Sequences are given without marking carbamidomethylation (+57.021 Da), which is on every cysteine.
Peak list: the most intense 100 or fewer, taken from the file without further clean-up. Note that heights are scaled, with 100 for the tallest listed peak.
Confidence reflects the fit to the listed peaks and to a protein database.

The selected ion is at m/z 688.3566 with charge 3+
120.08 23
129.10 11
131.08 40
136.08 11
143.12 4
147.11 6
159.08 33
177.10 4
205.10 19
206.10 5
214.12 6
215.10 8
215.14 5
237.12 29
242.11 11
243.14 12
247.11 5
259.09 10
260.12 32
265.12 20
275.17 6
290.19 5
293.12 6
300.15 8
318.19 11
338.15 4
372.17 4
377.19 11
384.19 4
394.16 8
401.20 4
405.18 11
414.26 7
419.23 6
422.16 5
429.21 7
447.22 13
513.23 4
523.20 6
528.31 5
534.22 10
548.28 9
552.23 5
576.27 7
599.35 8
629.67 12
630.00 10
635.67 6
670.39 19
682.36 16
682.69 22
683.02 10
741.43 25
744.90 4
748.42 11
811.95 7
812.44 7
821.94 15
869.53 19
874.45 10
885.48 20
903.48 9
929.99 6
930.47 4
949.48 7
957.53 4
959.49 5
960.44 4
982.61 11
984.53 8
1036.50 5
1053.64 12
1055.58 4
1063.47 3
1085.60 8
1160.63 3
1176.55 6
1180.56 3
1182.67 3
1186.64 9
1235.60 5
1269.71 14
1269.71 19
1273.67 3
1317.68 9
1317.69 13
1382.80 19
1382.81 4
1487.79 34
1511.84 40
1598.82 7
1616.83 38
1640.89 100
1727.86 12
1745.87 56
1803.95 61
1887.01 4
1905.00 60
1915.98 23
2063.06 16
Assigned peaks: 129.10 -> y1-H2O, 131.08 -> a2, 136.08 -> imm. Y, 147.11 -> y1, 159.08 -> b2, 214.12 -> int AAA, 237.12 -> int TY-CO, 242.11 -> b3-H2O, 247.11 -> int TY-H2O, 259.09 -> int EE, 260.12 -> b3, 265.12 -> int TY, 401.20 -> int ISEA, 405.18 -> b4-H2O, 414.26 -> y4, 422.16 -> int YEE, 523.20 -> int TYEE, 528.31 -> y5, 534.22 -> b5-H2O, 552.23 -> b5, 599.35 -> y6, 635.67 -> y18^3, 670.39 -> y7, 682.36 -> precursor-H2O^3, 682.69 -> precursor-NH3^3, 683.02 -> precursor-NH3^3 13C, 741.43 -> y8, 811.95 -> y16-H2O^2, 812.44 -> y16-NH3^2, 869.53 -> y9, 982.61 -> y10, 1053.64 -> y11, 1063.47 -> b10-H2O, 1176.55 -> b11-H2O, 1182.67 -> y12, 1269.71 -> y13, 1382.80 -> y14, 1511.84 -> y15, 1640.89 -> y16, 1803.95 -> y17, 1887.01 -> y18-H2O, 1905.00 -> y18, 2063.06 -> precursor
Assignment: SATYEEISEAIKAAANGPLK, firm
Chemical formula: C90H147N23O32
Monoisotopic mass: 2062.0582 Da
Error: -5.0 ppm
Share of listed intensity explained: 57%
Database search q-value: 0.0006
Precursor neutral mass: 2062.048 Da

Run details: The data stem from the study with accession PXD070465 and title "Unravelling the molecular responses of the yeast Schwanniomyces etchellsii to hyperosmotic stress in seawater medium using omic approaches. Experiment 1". The sample: organism: Schwanniomyces etchellsii; strain: CECT 11406; material: yeast cells. The protein sample was treated with trypsin for digestion. The instrument in this experiment was TripleTOF 6600+.